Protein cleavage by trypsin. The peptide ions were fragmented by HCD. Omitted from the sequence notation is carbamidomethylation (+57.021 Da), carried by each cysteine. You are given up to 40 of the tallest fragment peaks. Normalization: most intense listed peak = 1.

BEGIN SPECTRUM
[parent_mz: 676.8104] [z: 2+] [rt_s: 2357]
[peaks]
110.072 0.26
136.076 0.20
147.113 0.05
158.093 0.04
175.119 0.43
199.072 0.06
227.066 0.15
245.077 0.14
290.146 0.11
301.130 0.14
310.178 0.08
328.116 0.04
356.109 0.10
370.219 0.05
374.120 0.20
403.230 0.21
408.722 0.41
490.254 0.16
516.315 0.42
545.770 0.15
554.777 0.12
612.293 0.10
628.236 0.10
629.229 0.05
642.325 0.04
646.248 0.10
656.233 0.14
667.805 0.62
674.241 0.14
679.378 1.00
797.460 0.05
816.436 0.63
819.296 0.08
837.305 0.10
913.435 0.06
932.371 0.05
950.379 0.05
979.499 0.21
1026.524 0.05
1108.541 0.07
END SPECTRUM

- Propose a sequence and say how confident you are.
  EDQ[Deamidated]YHYLLDR, probability 99%

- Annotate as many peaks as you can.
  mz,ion
110.072,immonium H
136.076,immonium Y
158.093,y1-NH3
175.119,y1
227.066,b2-H2O
245.077,b2
290.146,y2
301.130,internal YH
356.109,b3-H2O
374.120,b3
403.230,y3
408.722,y6++
490.254,y7++
516.315,y4
545.770,y8-H2O++
554.777,y8++
612.293,y9++
646.248,a5
656.233,b5-H2O
667.805,precursor-H2O++
674.241,b5
679.378,y5
816.436,y6
819.296,b6-H2O
837.305,b6
932.371,b7-H2O
979.499,y7
1108.541,y8

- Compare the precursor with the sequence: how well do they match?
  Taking 676.8095 as the calculated m/z, the error equals +1.3 ppm.

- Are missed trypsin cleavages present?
  Count: 0.

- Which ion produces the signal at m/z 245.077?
  That's b2 at m/z 245.077, in other words the first 2 residues (ED), charge 1+.